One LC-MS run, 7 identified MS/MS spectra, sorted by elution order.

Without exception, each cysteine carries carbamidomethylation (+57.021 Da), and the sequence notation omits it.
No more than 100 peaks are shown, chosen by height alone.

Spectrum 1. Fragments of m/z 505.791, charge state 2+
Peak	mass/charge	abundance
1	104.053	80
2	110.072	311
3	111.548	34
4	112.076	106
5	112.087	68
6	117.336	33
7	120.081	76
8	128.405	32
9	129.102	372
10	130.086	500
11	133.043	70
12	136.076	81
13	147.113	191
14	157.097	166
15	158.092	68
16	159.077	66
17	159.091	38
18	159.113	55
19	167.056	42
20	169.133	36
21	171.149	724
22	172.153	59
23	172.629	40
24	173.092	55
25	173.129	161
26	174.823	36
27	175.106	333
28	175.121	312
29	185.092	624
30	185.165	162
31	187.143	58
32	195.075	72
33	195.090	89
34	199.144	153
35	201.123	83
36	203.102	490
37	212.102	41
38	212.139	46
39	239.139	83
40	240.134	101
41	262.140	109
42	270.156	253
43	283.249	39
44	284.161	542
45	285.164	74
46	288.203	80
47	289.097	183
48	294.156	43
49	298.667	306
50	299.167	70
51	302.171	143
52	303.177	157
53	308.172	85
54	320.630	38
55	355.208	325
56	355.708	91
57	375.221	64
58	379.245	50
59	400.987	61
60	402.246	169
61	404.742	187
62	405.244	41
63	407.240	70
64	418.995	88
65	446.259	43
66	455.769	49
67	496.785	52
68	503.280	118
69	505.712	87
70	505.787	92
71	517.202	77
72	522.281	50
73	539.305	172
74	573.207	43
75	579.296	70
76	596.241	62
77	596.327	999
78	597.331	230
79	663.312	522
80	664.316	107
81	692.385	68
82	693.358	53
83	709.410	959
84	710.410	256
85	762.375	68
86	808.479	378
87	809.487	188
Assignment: TTVLGHVQR
Estimated confidence: very strong
Modified residues: none
Matched intensity: 60%
Peak labels:
immonium H	110.072
immonium R-NH3	112.087
y1-NH3	158.092
TV-CO internal	173.129
a2	175.106
y1	175.121
b2-H2O	185.092
TV internal	201.123
b2	203.102
y4++	270.156
b3-H2O	284.161
b3-H2O 13C	285.164
GHV internal	294.156
y5++	298.667
y5++ 13C	299.167
b3	302.171
y2	303.177
LGH internal	308.172
y6++	355.208
y6++ 13C	355.708
y3	402.246
y7++	404.742
y7++ 13C	405.244
VLGH internal	407.240
y8-H2O++	446.259
p-H2O++	496.785
p++	505.787
y4-NH3	522.281
y4	539.305
y5-NH3	579.296
y5	596.327
y5 13C	597.331
y6-NH3	692.385
y6	709.410
y6 13C	710.410
y7	808.479
y7 13C	809.487

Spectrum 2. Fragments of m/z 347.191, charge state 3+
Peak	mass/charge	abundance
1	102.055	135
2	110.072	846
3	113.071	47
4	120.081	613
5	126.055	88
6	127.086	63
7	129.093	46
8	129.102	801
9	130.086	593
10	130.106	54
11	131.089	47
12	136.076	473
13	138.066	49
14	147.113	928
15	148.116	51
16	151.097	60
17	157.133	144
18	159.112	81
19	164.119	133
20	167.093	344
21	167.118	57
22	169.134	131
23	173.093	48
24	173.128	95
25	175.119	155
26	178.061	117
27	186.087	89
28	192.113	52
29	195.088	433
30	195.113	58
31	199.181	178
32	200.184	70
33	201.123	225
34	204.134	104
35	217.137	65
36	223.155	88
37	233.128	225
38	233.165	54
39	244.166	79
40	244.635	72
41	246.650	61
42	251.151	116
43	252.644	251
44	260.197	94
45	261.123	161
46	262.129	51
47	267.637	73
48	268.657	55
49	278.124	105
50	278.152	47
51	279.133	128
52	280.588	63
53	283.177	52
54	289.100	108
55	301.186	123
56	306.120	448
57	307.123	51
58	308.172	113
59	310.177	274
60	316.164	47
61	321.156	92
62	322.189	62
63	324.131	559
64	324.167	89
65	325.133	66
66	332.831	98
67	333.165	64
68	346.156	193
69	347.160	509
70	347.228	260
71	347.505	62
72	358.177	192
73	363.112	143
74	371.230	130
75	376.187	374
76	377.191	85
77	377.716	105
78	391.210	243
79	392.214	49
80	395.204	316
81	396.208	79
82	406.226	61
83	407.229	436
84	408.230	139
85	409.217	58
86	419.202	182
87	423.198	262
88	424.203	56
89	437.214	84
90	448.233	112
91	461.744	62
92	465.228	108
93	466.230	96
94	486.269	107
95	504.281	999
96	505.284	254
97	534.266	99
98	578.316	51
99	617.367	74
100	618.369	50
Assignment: VEGHIPPYK
Estimated confidence: very strong
Modified residues: none
Matched intensity: 53%
From protein: C4b-binding protein alpha chain-like isoform X1 (LOC106612146, A0ABM3FA09)
Protein's organism: Salmo salar
Peak labels:
immonium E	102.055
immonium H	110.072
y1-H2O	129.102
y1-NH3	130.086
y1-H2O 13C	130.106
y1-NH3 13C	131.089
immonium Y	136.076
y1	147.113
y1 13C	148.116
a2	201.123
y4++	252.644
EGH-H2O internal	306.120
EGH-H2O internal 13C	307.123
GHI internal	308.172
y2	310.177
EGH internal	324.131
EGH internal 13C	325.133
PPY internal	358.177
y6++	377.716
a4	395.204
a4 13C	396.208
y7++	406.226
y3	407.229
y3 13C	408.230
b4	423.198
b4 13C	424.203
EGHI internal	437.214
y8-H2O++	461.744
y4-H2O	486.269
y4	504.281
y4 13C	505.284
y5	617.367
y5 13C	618.369

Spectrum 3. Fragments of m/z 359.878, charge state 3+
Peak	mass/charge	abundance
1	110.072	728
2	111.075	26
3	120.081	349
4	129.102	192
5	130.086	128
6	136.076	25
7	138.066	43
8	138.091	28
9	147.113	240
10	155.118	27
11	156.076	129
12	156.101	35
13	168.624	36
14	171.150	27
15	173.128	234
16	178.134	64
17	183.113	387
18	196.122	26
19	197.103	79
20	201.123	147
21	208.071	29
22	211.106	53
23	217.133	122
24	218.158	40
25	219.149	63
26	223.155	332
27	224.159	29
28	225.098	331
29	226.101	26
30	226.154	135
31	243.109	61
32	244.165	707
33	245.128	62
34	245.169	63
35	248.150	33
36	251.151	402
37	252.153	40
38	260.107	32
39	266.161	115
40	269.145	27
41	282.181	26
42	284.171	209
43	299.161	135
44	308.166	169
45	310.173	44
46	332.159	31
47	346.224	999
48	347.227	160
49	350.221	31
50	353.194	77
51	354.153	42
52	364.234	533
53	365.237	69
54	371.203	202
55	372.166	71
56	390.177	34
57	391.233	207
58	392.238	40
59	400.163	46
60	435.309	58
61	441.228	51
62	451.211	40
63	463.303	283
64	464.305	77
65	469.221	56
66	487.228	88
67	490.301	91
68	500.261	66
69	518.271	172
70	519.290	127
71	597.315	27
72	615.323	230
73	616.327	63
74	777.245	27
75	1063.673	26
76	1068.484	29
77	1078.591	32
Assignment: HILVPFSHK
Estimated confidence: very strong
Modified residues: none
Matched intensity: 67%
Peak labels:
immonium H	110.072
immonium H 13C	111.075
immonium F	120.081
y1-H2O	129.102
y1-NH3	130.086
y1	147.113
SH-CO internal	197.103
PF-CO internal	217.133
a2	223.155
a2 13C	224.159
SH internal	225.098
SH internal 13C	226.101
PF internal	245.128
b2	251.151
b2 13C	252.153
y2-H2O	266.161
y2	284.171
y5-H2O++	299.161
y5++	308.166
PFS internal	332.159
b3-H2O	346.224
b3-H2O 13C	347.227
y3-H2O	353.194
FSH-H2O internal	354.153
b3	364.234
b3 13C	365.237
y3	371.203
FSH internal	372.166
a4	435.309
b4	463.303
b4 13C	464.305
PFSH internal	469.221
y4-H2O	500.261
y4	518.271
y5-H2O	597.315
y5	615.323
y5 13C	616.327

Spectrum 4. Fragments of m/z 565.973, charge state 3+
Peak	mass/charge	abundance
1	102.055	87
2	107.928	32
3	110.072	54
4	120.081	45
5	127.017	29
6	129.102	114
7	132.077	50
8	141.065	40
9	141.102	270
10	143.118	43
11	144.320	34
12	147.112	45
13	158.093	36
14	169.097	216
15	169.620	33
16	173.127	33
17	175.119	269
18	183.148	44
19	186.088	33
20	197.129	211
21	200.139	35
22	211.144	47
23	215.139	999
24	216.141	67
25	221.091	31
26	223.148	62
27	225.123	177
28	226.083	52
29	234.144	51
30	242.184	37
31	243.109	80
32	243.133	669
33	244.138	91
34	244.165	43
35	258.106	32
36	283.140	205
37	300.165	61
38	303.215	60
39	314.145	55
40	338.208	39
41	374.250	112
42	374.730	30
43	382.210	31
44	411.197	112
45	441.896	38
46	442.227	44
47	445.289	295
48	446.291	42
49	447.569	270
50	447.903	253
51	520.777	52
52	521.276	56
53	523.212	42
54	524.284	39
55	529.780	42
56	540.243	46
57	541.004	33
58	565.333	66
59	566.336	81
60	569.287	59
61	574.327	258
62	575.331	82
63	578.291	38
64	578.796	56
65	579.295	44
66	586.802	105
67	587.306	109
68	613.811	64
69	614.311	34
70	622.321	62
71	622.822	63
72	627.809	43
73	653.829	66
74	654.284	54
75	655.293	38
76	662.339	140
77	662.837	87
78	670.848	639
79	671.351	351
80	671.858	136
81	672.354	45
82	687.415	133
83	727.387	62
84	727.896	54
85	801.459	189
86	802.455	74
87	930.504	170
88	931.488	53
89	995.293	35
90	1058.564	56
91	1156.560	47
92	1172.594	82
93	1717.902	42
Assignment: ELLPANQENLEAAKR
Estimated confidence: very strong
Modified residues: none
Matched intensity: 80%
From protein: Inter-alpha-trypsin inhibitor heavy chain H3 isoform X1 (LOC106583443, A0A1S3P657)
Protein's organism: Salmo salar
Peak labels:
a1	102.055
PA-CO internal	141.102
y1-NH3	158.093
PA internal	169.097
y1	175.119
LP-CO internal	183.148
AN internal	186.088
AK internal	200.139
LP internal	211.144
a2	215.139
a2 13C	216.141
y4++	223.148
b2-H2O	225.123
NQ internal	243.109
b2	243.133
b2 13C	244.138
QE internal	258.106
PAN internal	283.140
y2	303.215
ANQ internal	314.145
b3-H2O	338.208
y3	374.250
PANQ internal	411.197
y4	445.289
y4 13C	446.291
y12+++	447.569
y12+++ 13C	447.903
y9-H2O++	520.777
y9-NH3++	521.276
y9++	529.780
PANQE internal	540.243
y5	574.327
y5 13C	575.331
y10-NH3++	578.291
y10++	586.802
y10++ 13C	587.306
y11-NH3++	613.811
y11-NH3++ 13C	614.311
y11++	622.321
y11++ 13C	622.822
PANQEN internal	654.284
PANQEN internal 13C	655.293
y12-NH3++	662.339
y12-NH3++ 13C	662.837
y12++	670.848
y12++ 13C	671.351
y12++ 13C2	671.858
y12++ 13C3	672.354
y6	687.415
y13++	727.387
y7	801.459
y7 13C	802.455
y8	930.504
y9	1058.564
y10	1172.594

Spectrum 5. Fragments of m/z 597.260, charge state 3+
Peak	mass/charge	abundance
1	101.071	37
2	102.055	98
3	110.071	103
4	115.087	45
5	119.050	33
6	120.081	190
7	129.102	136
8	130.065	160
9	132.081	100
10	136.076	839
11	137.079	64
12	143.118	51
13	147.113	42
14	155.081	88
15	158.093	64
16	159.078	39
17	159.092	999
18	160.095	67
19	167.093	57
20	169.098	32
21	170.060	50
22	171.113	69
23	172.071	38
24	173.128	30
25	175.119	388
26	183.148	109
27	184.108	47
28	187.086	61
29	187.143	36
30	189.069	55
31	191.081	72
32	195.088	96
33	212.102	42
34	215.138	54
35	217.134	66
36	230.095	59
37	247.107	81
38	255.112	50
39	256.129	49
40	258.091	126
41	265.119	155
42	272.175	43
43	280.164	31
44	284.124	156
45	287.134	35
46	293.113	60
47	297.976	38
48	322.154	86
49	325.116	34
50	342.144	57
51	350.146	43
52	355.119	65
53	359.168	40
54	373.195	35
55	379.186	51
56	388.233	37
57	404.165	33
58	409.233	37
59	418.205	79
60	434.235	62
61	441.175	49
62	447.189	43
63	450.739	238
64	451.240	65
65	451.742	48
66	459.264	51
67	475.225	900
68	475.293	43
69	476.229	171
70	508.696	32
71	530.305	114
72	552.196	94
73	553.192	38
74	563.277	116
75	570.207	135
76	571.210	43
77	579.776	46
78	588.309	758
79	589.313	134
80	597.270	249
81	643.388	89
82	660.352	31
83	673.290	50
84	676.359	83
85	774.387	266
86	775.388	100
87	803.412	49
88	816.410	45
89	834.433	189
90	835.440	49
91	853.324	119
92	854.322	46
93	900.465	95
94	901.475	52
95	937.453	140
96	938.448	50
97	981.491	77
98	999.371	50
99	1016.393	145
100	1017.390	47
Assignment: GHCNTPGEYWLGNER
Estimated confidence: very strong
Modified residues: only the fixed ones
Matched intensity: 62%
From protein: Fibrinogen beta chain (LOC106590856, A0A1S3QC25)
Protein's organism: Salmo salar
Peak labels:
immonium E	102.055
immonium H	110.071
immonium Y	136.076
immonium Y 13C	137.079
LG-CO internal	143.118
PG internal	155.081
y1-NH3	158.093
immonium W	159.092
immonium W 13C	160.095
a2	167.093
LG internal	171.113
GN internal	172.071
y1	175.119
b2	195.088
TPG internal	256.129
EY-CO internal	265.119
PGE internal	284.124
y2-NH3	287.134
EY internal	293.113
b3	355.119
y6-NH3++	379.186
y3	418.205
PGEY internal	447.189
y4	475.225
y4 13C	476.229
b9++	508.696
b5-H2O	552.196
b5	570.207
b5 13C	571.210
y5	588.309
y5 13C	589.313
y6	774.387
y6 13C	775.388
b8	853.324
b8 13C	854.322
y7	937.453
y7 13C	938.448
b9-NH3	999.371
b9	1016.393
b9 13C	1017.390
Likely interfering peptide: NPFGTIEATSR, charge 2, m/z 596.80; its peaks: b2 212.102, y4 434.235, y5 563.277, y6 676.359, y8 834.433

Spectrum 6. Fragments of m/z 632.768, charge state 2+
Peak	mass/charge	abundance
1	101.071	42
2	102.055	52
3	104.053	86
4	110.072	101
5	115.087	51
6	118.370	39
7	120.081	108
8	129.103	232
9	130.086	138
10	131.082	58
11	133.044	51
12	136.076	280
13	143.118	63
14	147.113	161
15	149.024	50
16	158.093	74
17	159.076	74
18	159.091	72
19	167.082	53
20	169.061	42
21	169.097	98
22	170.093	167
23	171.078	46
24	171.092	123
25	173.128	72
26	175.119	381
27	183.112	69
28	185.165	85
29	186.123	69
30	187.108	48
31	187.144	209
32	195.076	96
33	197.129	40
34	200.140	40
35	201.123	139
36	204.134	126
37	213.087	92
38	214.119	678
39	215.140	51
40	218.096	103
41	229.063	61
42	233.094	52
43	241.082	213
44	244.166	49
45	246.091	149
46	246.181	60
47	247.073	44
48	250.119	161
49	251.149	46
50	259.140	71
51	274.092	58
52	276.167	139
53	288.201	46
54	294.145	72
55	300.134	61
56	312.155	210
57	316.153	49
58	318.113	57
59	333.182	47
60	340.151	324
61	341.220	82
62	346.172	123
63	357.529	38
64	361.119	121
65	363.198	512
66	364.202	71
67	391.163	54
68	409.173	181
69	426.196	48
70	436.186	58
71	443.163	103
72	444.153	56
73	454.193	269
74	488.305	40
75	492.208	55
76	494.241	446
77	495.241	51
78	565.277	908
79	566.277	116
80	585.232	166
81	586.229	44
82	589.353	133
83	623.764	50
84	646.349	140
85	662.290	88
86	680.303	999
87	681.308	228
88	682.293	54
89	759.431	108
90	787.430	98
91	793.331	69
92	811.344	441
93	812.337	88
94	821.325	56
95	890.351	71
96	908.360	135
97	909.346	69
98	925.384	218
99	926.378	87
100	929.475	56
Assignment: (-17.03)-QEVNMDAMSTR
Estimated confidence: very strong
Modified residues: cyclisation to pyroglutamate on the N-terminus
Matched intensity: 60%
Peak labels:
immonium Q	101.071
immonium E	102.055
immonium M	104.053
y1-NH3	158.093
y1	175.119
VN-CO internal	186.123
a2	213.087
VN internal	214.119
NM-CO internal	218.096
b2	241.082
NM internal	246.091
MD internal	247.073
y2-NH3	259.140
y2	276.167
a3	312.155
MDA internal	318.113
b3	340.151
y3-NH3	346.172
NMD internal	361.119
y3	363.198
y3 13C	364.202
AMST internal	391.163
a4	426.196
b4-H2O	436.186
b4	454.193
y4	494.241
y4 13C	495.241
y5	565.277
y5 13C	566.277
b5	585.232
p-H2O++	623.764
y6-H2O	662.290
y6	680.303
y6 13C	681.308
y7-H2O	793.331
y7	811.344
y8-NH3	908.360
y8	925.384

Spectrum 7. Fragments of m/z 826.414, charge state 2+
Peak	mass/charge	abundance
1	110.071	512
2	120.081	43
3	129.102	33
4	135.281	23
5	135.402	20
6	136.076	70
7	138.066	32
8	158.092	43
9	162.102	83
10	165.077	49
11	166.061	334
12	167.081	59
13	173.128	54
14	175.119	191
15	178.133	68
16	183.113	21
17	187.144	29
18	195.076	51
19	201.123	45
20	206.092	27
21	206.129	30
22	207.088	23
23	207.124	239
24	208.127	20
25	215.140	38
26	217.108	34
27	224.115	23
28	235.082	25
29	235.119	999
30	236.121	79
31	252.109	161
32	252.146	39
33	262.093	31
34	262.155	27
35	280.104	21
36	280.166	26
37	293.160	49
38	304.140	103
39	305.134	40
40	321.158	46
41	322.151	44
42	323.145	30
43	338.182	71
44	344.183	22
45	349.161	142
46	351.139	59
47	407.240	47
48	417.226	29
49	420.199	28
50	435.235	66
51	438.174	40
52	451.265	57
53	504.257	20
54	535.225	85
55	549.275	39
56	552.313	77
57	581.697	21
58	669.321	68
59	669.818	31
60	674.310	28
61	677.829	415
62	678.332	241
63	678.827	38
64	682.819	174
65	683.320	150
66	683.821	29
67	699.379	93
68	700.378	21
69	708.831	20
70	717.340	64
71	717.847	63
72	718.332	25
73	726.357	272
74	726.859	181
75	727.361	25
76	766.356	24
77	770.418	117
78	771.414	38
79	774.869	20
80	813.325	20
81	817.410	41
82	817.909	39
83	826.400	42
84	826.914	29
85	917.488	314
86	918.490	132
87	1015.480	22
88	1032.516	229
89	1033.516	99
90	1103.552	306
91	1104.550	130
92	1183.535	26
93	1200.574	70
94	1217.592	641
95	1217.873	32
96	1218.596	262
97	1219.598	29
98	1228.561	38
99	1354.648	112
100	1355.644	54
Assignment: LSPHNADFAFTLYR
Estimated confidence: very strong
Modified residues: none
Matched intensity: 79%
From protein: Alpha-1-antitrypsin homolog (LOC106608112, A0A1S3SAE4)
Protein's organism: Salmo salar
Peak labels:
immonium H	110.071
immonium F	120.081
immonium Y	136.076
y1-NH3	158.092
a2	173.128
y1	175.119
b2-H2O	183.113
TL-CO internal	187.144
b2	201.123
PH-CO internal	207.124
PH-CO internal 13C	208.127
TL internal	215.140
HN-CO internal	224.115
PH internal	235.119
PH internal 13C	236.121
HN internal	252.109
b3-H2O	280.166
SPH-H2O internal	304.140
y2-NH3	321.158
SPH internal	322.151
HNA internal	323.145
y2	338.182
PHN internal	349.161
a4	407.240
b4-H2O	417.226
PHNA internal	420.199
b4	435.235
HNAD internal	438.174
y3	451.265
PHNAD internal	535.225
b5	549.275
y4	552.313
y11-NH3++	669.321
y11-NH3++ 13C	669.818
y11++	677.829
y11++ 13C	678.332
y11++ 13C2	678.827
y5	699.379
y5 13C	700.378
y12++	726.357
y12++ 13C	726.859
y12++ 13C2	727.361
y6	770.418
y6 13C	771.414
p-H2O++	817.410
p-H2O++ 13C	817.909
y7	917.488
y7 13C	918.490
y8-NH3	1015.480
y8	1032.516
y8 13C	1033.516
y9	1103.552
y9 13C	1104.550
y10-NH3	1200.574
y10	1217.592
y10 13C	1218.596
y10 13C2	1219.598
y11	1354.648
y11 13C	1355.644

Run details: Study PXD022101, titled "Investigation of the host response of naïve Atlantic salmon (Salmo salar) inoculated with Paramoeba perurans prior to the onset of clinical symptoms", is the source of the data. Origin (species): Salmo salar. Naive Atlantic salmon were challenged with the amoeba Paramoeba perurans, the cause of amoebic gill disease, and gill and serum were sampled from unchallenged controls and at 2, 3, 4, 7, 9, 11 and 14 days post-inoculation (four fish per timepoint). Label-free proteomics compared each timepoint with naive controls to characterise the early host immune response. This deposit holds serum runs only. Serum diluted in Tris/SDS buffer, reduced with DTT, FASP clean-up, iodoacetamide alkylation, trypsin digestion, C18 StageTip desalting; 60 min C18 nanoLC gradient, Q Exactive data-dependent top-12 HCD, label-free. Sample conditions: material: blood serum. The peptides come from proteins digested with trypsin. Fragmentation by HCD; spectra measured on Q Exactive.